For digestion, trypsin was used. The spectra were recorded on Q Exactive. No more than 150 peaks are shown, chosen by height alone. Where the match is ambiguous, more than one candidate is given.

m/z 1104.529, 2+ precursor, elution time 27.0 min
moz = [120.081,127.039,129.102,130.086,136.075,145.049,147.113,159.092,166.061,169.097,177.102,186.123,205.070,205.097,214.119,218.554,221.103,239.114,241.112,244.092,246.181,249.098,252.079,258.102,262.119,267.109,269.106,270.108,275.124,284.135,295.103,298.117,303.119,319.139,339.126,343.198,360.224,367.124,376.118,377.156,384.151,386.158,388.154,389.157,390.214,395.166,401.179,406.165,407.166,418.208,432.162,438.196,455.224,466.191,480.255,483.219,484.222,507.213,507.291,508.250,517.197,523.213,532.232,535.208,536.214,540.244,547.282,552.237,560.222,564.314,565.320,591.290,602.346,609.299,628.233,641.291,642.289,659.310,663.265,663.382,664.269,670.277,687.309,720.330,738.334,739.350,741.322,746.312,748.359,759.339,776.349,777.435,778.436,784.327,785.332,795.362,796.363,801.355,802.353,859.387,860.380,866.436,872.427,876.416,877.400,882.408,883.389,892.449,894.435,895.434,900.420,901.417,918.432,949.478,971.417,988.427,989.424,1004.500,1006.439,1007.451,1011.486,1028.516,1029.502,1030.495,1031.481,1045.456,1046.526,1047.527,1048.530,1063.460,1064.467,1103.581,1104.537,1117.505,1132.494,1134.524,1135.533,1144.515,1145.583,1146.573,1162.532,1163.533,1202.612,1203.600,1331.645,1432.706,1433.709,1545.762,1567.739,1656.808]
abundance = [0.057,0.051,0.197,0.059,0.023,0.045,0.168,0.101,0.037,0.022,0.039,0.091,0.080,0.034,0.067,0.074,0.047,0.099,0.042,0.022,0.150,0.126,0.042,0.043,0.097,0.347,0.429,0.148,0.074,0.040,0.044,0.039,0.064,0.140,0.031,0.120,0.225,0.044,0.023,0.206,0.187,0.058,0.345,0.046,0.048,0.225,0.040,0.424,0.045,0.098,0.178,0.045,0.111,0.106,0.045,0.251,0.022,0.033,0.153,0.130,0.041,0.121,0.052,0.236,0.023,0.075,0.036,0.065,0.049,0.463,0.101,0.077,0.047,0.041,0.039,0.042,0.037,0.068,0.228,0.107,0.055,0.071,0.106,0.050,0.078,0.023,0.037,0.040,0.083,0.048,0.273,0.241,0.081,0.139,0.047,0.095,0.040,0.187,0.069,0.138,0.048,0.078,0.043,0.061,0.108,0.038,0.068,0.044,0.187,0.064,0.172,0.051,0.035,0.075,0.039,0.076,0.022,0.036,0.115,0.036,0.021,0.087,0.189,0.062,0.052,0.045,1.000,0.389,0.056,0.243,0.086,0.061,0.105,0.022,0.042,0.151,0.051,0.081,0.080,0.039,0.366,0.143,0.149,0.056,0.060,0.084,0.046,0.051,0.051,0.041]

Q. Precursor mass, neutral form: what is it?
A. Neutral mass = 2 × (m/z − 1.00728) = 2207.043 Da.

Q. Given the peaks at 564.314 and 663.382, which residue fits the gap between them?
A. A difference of 99.068 is observed; it matches valine (V), residue mass 99.068.

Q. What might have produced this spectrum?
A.
1) MHHEQLTEGVPGDNVGFNVK, 99%

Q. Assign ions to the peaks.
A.
mz,ion
120.08,F immonium
129.10,y1-H2O
130.09,y1-NH3
147.11,y1
177.10,int. GF-CO
186.12,int. NV-CO
205.10,int. GF
214.12,int. NV
239.11,int. HE-CO
241.11,a2
246.18,y2
249.10,int. HE-H2O
262.12,int. FN
267.11,int. HE
269.11,b2
270.11,int. PGD
275.12,int. HH
319.14,int. GFN
343.20,y3-NH3
360.22,y3
377.16,int. HEQ-H2O
384.15,int. PGDN
388.15,b3-H2O
389.16,b3-H2O isotope
395.17,int. HEQ
406.17,b3
407.17,b3 isotope
418.21,int. NVGF
483.22,int. PGDNV
484.22,int. PGDNV isotope
507.21,a4
507.29,y4
508.25,int. HEQL
517.20,b4-H2O
535.21,b4
536.21,b4 isotope
540.24,int. PGDNVG
547.28,y5-NH3
564.31,y5
565.32,y5 isotope
663.27,b5
663.38,y6
664.27,b5 isotope
748.36,a6
776.35,b6
859.39,b7-H2O
877.40,b7
892.45,y8
949.48,y9
988.43,b8-H2O
989.42,b8-H2O isotope
1006.44,b8
1007.45,b8 isotope
1028.52,y10-H2O
1029.50,y10-NH3
1031.48,b19^2+
1045.46,b9-H2O
1046.53,y10
1047.53,y10 isotope
1048.53,y10 2nd isotope
1063.46,b9
1064.47,b9 isotope
1144.52,b10-H2O
1145.58,y11
1162.53,b10
1163.53,b10 isotope
1202.61,y12
1331.65,y13
1432.71,y14
1433.71,y14 isotope
1656.81,y16-NH3